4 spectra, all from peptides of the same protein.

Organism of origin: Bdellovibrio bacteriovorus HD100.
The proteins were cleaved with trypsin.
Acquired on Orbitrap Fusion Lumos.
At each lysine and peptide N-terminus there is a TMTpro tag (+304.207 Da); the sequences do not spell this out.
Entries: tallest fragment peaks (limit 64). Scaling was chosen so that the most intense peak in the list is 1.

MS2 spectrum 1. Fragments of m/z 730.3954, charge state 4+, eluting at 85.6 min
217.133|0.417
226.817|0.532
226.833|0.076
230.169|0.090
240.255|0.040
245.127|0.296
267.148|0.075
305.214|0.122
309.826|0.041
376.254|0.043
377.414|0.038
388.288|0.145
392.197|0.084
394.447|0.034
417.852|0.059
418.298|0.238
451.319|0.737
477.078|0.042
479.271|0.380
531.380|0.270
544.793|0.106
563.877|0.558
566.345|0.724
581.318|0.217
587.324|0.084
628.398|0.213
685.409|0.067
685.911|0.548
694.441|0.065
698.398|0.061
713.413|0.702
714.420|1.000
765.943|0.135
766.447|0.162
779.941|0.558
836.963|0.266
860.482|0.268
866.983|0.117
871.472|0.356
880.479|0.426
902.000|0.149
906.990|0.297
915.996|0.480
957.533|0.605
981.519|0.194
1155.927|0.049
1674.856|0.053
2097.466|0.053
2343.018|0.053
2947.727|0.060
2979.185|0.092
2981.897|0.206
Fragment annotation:
  217.133 PF-CO internal
  245.127 PF internal
  305.214 intact tag
  392.197 PFF internal
  418.298 b1+
  451.319 y1+
  479.271 y5++
  531.380 b2+
  544.793 y6++
  563.877 b4++
  566.345 y2+
  628.398 b5++
  685.911 b6++
  694.441 b3+
  713.413 y3+
  714.420 b7++
  779.941 b8++
  836.963 b9++
  860.482 y4+
  871.472 b10-H2O++
  880.479 b10++
  906.990 b11-H2O++
  915.996 b11++
  957.533 y5+
  981.519 b12++
Proposed peptide: LLYKEDGMNSAMPFFDK
Probability correct: 99%

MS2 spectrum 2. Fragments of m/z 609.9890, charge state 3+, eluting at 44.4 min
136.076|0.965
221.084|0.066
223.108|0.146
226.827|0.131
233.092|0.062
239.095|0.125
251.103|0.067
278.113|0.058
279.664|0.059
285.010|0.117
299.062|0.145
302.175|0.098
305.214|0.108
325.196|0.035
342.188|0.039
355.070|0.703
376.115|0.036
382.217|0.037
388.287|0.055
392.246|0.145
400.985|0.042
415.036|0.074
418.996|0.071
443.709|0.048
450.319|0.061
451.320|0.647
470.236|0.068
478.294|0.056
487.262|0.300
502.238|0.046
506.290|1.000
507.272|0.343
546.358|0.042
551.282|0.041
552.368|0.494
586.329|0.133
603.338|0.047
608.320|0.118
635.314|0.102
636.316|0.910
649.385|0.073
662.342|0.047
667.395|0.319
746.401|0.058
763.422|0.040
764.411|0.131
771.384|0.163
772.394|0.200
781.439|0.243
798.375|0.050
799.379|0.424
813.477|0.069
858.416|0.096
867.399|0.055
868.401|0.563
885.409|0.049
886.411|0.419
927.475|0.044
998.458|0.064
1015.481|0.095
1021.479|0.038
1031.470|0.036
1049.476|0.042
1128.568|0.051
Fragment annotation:
  305.214 intact tag
  392.246 b1+
  470.236 y4-NH3+
  478.294 a2+
  487.262 y4+
  506.290 b2+
  586.329 y5+
  603.338 b3+
  772.394 y7+
  813.477 b5+
  998.458 y9-NH3+
  1015.481 y9+
  1128.568 y10+
Proposed peptide: SNPPLQDGEVPTNR
Probability correct: 99%
Likely interfering peptide: SDEYSYNDTK, charge 3, m/z 610.64; its peaks: y1+ 451.320, b2+ 507.272, y2+ 552.368, b3+ 636.316, y3+ 667.395, y4+ 781.439, b4+ 799.379, b5+ 886.411, b6+ 1049.476

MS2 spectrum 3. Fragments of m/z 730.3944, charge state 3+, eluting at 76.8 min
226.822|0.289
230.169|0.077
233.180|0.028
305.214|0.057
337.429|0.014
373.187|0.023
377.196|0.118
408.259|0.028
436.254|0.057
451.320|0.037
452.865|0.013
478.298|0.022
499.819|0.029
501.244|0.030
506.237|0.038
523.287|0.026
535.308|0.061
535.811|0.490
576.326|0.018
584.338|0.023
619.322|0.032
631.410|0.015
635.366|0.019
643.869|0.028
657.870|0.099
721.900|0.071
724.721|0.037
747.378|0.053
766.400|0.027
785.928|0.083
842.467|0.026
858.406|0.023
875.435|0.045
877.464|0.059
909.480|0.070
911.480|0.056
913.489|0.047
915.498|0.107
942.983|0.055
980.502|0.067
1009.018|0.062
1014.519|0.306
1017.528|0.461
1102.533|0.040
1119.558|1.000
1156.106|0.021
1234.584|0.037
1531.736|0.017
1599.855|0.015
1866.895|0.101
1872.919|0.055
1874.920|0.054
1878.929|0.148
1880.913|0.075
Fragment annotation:
  305.214 intact tag
  373.187 PFQ internal
  377.196 y3+
  408.259 a1+
  436.254 b1+
  478.298 b3++
  501.244 PFQQ internal
  506.237 y4+
  523.287 b2+
  535.811 b4++
  584.338 b5++
  619.322 y5+
  635.366 SKD internal
  657.870 b6++
  721.900 b7++
  724.721 precursor-NH3+++
  747.378 y6+
  785.928 b8++
  842.467 b9++
  858.406 y7-NH3+
  875.435 y7+
  877.464 y12++
  1102.533 y9-NH3+
  1119.558 y9+
  1234.584 y10+
Proposed peptide: MSKDPFQQLEAMR
Probability correct: 99%

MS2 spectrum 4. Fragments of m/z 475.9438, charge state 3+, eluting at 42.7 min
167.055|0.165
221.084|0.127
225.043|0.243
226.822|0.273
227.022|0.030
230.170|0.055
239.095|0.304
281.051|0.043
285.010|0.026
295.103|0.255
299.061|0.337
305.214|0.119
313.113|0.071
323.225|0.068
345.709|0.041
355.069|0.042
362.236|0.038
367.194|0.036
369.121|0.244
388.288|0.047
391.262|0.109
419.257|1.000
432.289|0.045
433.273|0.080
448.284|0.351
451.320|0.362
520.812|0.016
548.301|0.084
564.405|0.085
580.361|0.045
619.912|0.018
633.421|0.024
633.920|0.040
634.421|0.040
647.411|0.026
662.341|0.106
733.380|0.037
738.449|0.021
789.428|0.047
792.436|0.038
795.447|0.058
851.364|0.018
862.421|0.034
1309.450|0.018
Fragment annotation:
  305.214 intact tag
  362.236 b1+
  433.273 b2+
  451.320 y1+
  548.301 b3+
  564.405 y2+
  662.341 b4+
  733.380 b5+
  862.421 b6+
Proposed peptide: GADNAEIK
Probability correct: 99%

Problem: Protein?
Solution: Adventurous gliding motility protein U (agmU, Q6MMZ1).

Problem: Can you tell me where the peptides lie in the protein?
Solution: SNPPLQDGEVPTNR (246-259), GADNAEIK (545-552), MSKDPFQQLEAMR (865-877), LLYKEDGMNSAMPFFDK (1082-1098).

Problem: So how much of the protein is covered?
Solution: Residues covered: 52; residues in the protein: 1237; coverage: 4%.